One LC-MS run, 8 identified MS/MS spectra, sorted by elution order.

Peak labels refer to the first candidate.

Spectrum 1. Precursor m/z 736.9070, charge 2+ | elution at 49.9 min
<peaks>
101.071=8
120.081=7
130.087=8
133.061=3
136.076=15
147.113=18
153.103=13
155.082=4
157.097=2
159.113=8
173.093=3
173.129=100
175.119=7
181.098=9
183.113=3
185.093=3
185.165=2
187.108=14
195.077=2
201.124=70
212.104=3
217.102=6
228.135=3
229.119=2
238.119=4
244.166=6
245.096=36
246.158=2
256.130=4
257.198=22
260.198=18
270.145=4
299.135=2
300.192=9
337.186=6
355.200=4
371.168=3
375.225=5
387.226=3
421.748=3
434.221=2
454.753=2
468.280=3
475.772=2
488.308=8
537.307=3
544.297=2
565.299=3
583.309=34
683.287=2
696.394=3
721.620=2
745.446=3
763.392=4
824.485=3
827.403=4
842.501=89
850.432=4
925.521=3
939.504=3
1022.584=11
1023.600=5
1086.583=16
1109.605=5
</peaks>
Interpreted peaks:
y1 +K 147.113
y2 +I 260.198
y3 +D 375.225
y4 +L 488.308
y7 +GTV 745.446
y8 +P 842.501
y8^2 421.748
y10 +PM[Oxidation] 1086.583
b2 +TV 201.124
b3 +V 300.192
b4 +S 387.226
y1-NH3 130.087
y8-H2O 824.485
y10-CH4SO 1022.584
b2-H2O 183.113
a2 173.129
int. PG 155.082
int. SP-CO 157.097
int. VS-CO 159.113
int. SP 185.093
int. VS 187.108
int. PM[Oxidation]-CO 217.102
int. LD 229.119
int. PGT-H2O 238.119
int. PM[Oxidation] 245.096
int. PGT 256.130
int. PGTV 355.200
int. PGTVL 468.280
int. PGTVLD 583.309
Ranking:
1. TVVSPM[Oxidation]PGTVLDIK 99%
Modified residues: oxidation on M6
Protein: Biotin/lipoyl-binding protein (gcdC, A0A0B7GRN3)
Residues whose order the peaks leave open: T1-V2, P5-M6, G8-V10

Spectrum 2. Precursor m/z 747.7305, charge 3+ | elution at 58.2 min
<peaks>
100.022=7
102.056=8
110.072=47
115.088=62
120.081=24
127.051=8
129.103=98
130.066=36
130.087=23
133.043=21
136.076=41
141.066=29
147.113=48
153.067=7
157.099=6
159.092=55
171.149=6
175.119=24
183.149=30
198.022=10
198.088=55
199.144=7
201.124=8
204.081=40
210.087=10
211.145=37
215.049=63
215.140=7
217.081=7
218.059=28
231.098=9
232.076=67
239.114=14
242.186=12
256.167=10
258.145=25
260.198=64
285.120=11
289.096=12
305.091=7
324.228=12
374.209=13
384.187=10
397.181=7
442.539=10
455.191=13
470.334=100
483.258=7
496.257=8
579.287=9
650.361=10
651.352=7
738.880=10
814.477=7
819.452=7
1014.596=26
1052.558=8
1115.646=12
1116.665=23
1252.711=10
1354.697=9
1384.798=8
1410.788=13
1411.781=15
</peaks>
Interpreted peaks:
y1 +K 147.113
y2 +L 260.198
y4 +PI 470.334
y7 +GTW 814.477
y9 +SL 1014.596
y10 +T 1115.646
y11 +H 1252.711
y13 +SA 1410.788
b2 +AC[Carbamidomethyl] 232.076
b3 +G 289.096
y1-H2O 129.103
y1-NH3 130.087
y2-H2O 242.186
a2 204.081
int. GVV 256.167
int. TGV 258.145
int. C[Carbamidomethyl]GS 305.091
int. PIL 324.228
int. SAHT 397.181
H immonium 110.072
C(cam) immonium 133.043
W immonium 159.092
y13 isotope 1411.781
Ranking:
1. AC[Carbamidomethyl]GSTGVVVSAHTSLGTWPILK 90%
Modified residues: carbamidomethylation on C2
Protein: Cyclohex-1-ene-1-carbonyl-CoA dehydrogenase (bcd, A0A0B7GY05)
Residues whose order the peaks leave open: A1-C2, S4-V9, S10-A11, S14-L15, G16-W18, P19-I20

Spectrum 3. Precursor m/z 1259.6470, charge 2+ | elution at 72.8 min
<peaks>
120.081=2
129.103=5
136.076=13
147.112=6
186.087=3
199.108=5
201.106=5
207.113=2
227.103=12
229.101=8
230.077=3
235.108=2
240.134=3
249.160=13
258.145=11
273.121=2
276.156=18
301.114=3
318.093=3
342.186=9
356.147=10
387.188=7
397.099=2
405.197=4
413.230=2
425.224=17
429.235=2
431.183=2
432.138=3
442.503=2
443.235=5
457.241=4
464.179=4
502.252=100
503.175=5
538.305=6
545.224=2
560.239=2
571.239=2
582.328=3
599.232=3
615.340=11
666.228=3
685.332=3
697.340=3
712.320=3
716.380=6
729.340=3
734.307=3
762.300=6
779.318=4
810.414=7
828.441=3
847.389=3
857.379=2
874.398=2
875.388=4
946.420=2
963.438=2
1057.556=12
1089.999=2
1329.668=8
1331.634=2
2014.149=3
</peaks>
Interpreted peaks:
y1 +K 147.112
y2 +E 276.156
y3 +E 405.197
y4 +P 502.252
y5 +I 615.340
y6 +T 716.380
y9 +PML 1057.556
y12 +SNA 1329.668
b7 779.318
y1-H2O 129.103
y2-H2O 258.145
y3-H2O 387.188
b5-NH3 560.239
b8-H2O 874.398
a2 249.160
int. AN 186.087
int. PE-CO 199.108
int. PM-CO 201.106
int. YA-CO 207.113
int. PE 227.103
int. PM 229.101
int. ND 230.077
int. YA 235.108
int. SNA 273.121
int. AND 301.114
int. DSD 318.093
int. PML 342.186
int. PEE 356.147
int. SDLL 429.235
int. NDSD 432.138
int. PMLT 443.235
int. YAND 464.179
Y immonium 136.076
Ranking:
1. IYANDSDLLAISNAPMLTIPEEK 90%
Modified residues: none
Protein: CheR methyltransferase, SAM binding domain protein (cheR, A0A0B7GXL6)
Residues whose order the peaks leave open: I1-D7, L8-I11, S12-A14, P15-L17

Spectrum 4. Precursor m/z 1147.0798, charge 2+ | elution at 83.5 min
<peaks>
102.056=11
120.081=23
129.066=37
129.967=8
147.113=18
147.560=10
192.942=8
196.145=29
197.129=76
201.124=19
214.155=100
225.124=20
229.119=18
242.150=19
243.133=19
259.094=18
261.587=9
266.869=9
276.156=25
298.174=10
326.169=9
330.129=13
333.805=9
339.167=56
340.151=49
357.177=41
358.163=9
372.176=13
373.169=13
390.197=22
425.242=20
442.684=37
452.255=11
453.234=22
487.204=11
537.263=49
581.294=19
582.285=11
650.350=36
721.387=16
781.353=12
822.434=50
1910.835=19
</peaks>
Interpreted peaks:
y1 +K 147.113
y2 +E 276.156
y3 +N 390.197
y4 +F 537.263
y5 +L 650.350
y6 +A 721.387
y7 +T 822.434
b2 +QI 242.150
b3 +D 357.177
y3-NH3 373.169
b2-NH3 225.124
b3-H2O 339.167
b3-NH3 340.151
b4-H2O 452.255
b4-NH3 453.234
b5-H2O 581.294
a2 214.155
int. ID-CO 201.124
int. ID 229.119
int. LE 243.133
int. EE 259.094
int. EEA 330.129
int. DLE 358.163
int. LEE 372.176
int. DLEE 487.204
E immonium 102.056
F immonium 120.081
Ranking:
1. QIDLEEASELETITALFNEK 90%
Modified residues: none
Protein: ABC transporter permease (FUT82_12470, A0AAE6M8R2)
Residues whose order the peaks leave open: Q1-I2, L4-I13

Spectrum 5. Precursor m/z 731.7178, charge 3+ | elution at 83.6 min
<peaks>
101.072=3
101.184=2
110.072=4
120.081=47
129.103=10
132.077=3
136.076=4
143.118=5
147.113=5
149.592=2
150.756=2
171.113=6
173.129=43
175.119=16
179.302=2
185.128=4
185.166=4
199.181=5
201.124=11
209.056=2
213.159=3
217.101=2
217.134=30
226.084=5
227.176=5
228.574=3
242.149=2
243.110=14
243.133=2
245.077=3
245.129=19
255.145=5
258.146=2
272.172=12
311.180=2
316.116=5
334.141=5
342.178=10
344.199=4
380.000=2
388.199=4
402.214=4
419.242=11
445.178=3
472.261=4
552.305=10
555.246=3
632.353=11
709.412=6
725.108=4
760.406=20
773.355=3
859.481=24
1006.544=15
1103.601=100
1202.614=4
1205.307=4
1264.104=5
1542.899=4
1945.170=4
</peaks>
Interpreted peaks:
y1 +R 175.119
y2 +P 272.172
y3 +F 419.242
y5 +NV 632.353
y6 +Q 760.406
y7 +V 859.481
y8 +F 1006.544
y9 +P 1103.601
y9^2 552.305
b2 +SI 201.124
y2-NH3 255.145
y3-NH3 402.214
a2 173.129
int. GL-CO 143.118
int. GL 171.113
int. PF-CO 217.134
int. QN 243.110
int. LE 243.133
int. ED 245.077
int. PF 245.129
int. ISG 258.146
int. EDA 316.116
int. DAF 334.141
int. VQN 342.178
int. VPF 344.199
Q immonium 101.072
F immonium 120.081
Ranking:
1. SISGLEDAFAVPFVQNVFPR 99%
Modified residues: none
Residues whose order the peaks leave open: S1-I2, S3-V11, N16-V17

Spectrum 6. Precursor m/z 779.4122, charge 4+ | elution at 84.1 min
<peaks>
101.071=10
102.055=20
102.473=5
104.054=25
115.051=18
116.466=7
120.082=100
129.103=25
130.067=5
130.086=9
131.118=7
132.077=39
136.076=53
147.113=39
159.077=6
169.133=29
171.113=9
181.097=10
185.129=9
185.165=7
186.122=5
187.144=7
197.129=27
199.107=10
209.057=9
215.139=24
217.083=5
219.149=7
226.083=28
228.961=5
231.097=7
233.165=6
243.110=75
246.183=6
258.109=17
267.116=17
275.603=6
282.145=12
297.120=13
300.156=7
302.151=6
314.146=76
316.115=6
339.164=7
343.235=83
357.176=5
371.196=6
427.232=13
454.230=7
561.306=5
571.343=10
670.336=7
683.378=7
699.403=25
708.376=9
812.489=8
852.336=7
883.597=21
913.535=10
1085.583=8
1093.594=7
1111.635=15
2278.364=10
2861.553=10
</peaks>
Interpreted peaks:
y1 +K 147.113
y2 +V 246.183
y3 +P 343.235
y5 +EV 571.343
y6 +Q 699.403
y7 +I 812.489
y8 +T 913.535
y10 +PT 1111.635
b2 +NQ 243.110
b3 +A 314.146
b4 +L 427.232
y1-H2O 129.103
y1-NH3 130.086
b2-NH3 226.083
b3-NH3 297.120
int. VP-CO 169.133
int. PT-CO 171.113
int. PT-H2O 181.097
int. AL 185.129
int. GK 186.122
int. TI-CO 187.144
int. VP 197.129
int. PT 199.107
int. TI 215.139
int. DT 217.083
int. QE 258.109
int. PTT-H2O 282.145
int. PTT 300.156
int. QEV 357.176
int. IQE 371.196
int. QEVP 454.230
Q immonium 101.071
E immonium 102.055
M immonium 104.054
F immonium 120.082
Y immonium 136.076
Ranking:
1. NQALVFMDTYIFGKDFLPTTIQEVPVK 90%
Modified residues: none
Protein: DUF3798 domain-containing protein (FUT82_04205, A0A0B7GZD5)
Residues whose order the peaks leave open: N1-Q2, V5-L17, P18-T19, E23-V24

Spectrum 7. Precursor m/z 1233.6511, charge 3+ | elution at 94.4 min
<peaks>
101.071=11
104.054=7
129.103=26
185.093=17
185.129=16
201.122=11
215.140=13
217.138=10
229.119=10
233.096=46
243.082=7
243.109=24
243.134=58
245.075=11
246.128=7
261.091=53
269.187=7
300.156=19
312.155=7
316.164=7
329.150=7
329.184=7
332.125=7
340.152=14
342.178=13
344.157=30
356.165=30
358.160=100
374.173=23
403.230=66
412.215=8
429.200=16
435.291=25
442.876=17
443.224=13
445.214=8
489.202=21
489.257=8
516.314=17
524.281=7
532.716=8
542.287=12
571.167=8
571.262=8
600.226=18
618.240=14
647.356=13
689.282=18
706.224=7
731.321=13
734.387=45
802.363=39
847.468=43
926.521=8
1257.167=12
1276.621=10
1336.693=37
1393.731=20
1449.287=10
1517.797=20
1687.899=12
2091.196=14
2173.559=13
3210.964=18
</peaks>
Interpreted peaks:
y4 403.230
y5 +L 516.314
y6 +M 647.356
y7 +S 734.387
y8 +I 847.468
y12 1276.621
y14 +KL 1517.797
y16 +GI 1687.899
y24^2 1257.167
y28^2 1449.287
b2 +EM 261.091
b3 +L 374.173
b5 +ED 618.240
b6 +I 731.321
b7 +A 802.363
y1-H2O 129.103
y2-NH3 201.122
y3-NH3 329.184
b2-H2O 243.082
b3-H2O 356.165
b5-H2O 600.226
a2 233.096
int. IA 185.129
int. LT 215.140
int. DI 229.119
int. GGQ 243.109
int. LE 243.134
int. ED 245.075
int. DIA 300.156
int. LED-H2O 340.152
int. GGQV 342.178
int. TGGQ 344.157
int. LED 358.160
int. EDIA 429.200
int. MLED 489.202
Q immonium 101.071
M immonium 104.054
Ranking:
1. EMLEDIAILTGGQVVAEELGIKLENADISMLGQAK 90%
Modified residues: none
Protein: Chaperonin GroEL (groL, A0A0B7GQ81)
Residues whose order the peaks leave open: E1-M2, E4-D5, I8-G11, G12-L19, G20-I21, K22-L23, E24-D27, G32-K35

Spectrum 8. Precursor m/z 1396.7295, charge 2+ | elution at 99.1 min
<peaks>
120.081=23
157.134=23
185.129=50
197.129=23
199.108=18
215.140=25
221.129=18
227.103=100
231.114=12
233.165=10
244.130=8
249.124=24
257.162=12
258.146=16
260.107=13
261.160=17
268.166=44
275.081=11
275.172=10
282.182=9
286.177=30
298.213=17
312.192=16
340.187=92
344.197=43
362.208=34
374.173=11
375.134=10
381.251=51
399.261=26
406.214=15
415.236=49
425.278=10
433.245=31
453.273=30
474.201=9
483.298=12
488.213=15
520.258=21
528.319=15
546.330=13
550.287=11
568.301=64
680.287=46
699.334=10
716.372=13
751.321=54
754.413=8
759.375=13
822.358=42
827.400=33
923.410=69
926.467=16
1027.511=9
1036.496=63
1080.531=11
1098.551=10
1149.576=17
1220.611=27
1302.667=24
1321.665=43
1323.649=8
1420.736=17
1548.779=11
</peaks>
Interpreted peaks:
y2 +QK 275.172
y3 +M 406.214
y4 +N 520.258
y5 +C[Carbamidomethyl] 680.287
y6 +A 751.321
y7 +A 822.358
y8 +T 923.410
y9 +I 1036.496
y10 +I 1149.576
y11 +A 1220.611
y12 +T 1321.665
y13 +V 1420.736
y14 +Q 1548.779
b2 +LA 185.129
b3 +I 298.213
b4 +T 399.261
b5 +F 546.330
y2-H2O 257.162
y2-NH3 258.146
b4-H2O 381.251
b5-H2O 528.319
b7-H2O 754.413
a2 157.134
int. IT-H2O 197.129
int. PE-CO 199.108
int. IT 215.140
int. TF-CO 221.129
int. PE 227.103
int. TF-H2O 231.114
int. TAA 244.130
int. TF 249.124
int. MQ 260.107
int. AIT-H2O 268.166
int. C[Carbamidomethyl]N 275.081
int. AIT 286.177
int. PEI 340.187
int. ITF-H2O 344.197
int. ITF 362.208
int. FPE 374.173
int. DMQ 375.134
int. AITF 433.245
int. PEIL 453.273
int. DMQV 474.201
int. PEILD 568.301
F immonium 120.081
Ranking:
1. LAITFPEILDMQVTAIITAAC[Carbamidomethyl]NMQK 99%
Modified residues: carbamidomethylation on C21
Protein: Pyruvate, phosphate dikinase (ppdK, A0A0B7GVS2)
Residues whose order the peaks leave open: L1-A2, P6-M11, Q24-K25

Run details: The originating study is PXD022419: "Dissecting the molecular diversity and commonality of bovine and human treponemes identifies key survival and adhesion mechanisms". Protein digestion was performed with trypsin. Mass spectrometer: Q Exactive.